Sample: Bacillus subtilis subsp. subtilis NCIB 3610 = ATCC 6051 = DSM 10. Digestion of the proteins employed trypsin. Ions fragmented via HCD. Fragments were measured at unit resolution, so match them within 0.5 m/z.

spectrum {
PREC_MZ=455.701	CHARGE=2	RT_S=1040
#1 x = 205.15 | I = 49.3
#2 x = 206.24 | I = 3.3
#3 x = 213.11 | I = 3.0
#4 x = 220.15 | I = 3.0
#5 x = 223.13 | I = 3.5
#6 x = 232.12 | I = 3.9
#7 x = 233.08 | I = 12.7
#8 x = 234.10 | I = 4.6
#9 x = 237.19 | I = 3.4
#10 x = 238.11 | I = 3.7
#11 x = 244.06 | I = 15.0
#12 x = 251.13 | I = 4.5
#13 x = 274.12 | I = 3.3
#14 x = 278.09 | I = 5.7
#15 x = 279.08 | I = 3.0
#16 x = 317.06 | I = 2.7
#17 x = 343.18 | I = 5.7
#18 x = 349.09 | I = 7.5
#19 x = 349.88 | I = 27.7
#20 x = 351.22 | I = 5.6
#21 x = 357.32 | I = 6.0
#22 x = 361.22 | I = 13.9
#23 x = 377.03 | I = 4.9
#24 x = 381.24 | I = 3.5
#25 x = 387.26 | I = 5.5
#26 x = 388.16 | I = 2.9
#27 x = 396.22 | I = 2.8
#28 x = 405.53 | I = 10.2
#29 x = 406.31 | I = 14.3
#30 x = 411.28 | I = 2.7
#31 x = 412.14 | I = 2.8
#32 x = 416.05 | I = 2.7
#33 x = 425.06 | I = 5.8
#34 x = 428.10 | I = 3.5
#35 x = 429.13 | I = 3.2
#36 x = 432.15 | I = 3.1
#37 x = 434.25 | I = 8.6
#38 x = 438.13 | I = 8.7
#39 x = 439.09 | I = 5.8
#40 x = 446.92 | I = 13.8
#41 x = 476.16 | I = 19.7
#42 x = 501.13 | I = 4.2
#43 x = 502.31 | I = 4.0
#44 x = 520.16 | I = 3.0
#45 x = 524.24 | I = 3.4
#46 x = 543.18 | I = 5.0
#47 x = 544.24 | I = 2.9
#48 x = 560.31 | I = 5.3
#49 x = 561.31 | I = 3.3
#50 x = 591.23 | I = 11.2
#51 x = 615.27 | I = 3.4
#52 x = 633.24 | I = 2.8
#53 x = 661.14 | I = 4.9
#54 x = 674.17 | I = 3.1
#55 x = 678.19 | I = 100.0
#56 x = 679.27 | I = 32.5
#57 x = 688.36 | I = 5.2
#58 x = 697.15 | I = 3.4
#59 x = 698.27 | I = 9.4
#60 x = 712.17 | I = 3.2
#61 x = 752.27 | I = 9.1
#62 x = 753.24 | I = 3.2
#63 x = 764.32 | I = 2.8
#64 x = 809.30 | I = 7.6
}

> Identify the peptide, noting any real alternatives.
TMSDDSVR [confident, 99%]

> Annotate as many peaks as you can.
678.19 y6 | 205.15 a2 | 679.27 y6+i | 476.16 y4 | 361.22 y3 | 446.92 precursor-18^2 | 233.08 b2 | 591.23 y5 | 809.30 y7 | 343.18 y3-18 | 274.12 y2

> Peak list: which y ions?
y2, y3, y4, y5, y6 and y7.

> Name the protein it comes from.
Uric acid degradation bifunctional protein PucL (pucL, O32141), residues 76 to 83.